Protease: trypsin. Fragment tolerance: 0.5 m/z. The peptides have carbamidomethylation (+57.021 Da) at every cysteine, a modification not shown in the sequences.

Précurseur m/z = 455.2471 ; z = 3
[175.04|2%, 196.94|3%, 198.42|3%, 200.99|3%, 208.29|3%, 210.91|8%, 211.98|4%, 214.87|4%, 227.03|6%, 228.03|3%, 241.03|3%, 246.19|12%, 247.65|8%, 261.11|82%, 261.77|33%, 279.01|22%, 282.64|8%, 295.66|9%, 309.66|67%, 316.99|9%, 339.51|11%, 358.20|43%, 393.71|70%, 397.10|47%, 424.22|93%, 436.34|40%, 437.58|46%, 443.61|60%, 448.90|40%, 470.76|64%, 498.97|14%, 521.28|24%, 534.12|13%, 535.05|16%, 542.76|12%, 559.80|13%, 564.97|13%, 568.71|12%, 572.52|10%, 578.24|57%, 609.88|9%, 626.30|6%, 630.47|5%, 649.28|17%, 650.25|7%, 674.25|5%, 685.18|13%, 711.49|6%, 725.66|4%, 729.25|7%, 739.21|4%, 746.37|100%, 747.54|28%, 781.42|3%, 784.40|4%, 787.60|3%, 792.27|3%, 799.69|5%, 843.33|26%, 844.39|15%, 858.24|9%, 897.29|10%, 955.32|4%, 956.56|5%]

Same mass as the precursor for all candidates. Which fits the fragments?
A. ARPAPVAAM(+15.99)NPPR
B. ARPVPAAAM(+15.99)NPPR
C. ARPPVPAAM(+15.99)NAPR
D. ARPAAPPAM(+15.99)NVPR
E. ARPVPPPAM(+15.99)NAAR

E
Series b and y, matched ions: 6 for A, 9 for B, 9 for C, 8 for D and 17 for E.

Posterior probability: 0.99
Fragment assignments:
175.04,y1
246.19,y2
261.11,b5 2+
309.66,b6 2+
358.20,b7 2+
393.71,b8 2+
424.22,b4
470.76,y9 2+
521.28,b5
559.80,b11 2+
568.71,y11 2+
578.24,y5
649.28,y6
650.25,y6 iso1
746.37,y7
747.54,y7 iso1
843.33,y8
844.39,y8 iso1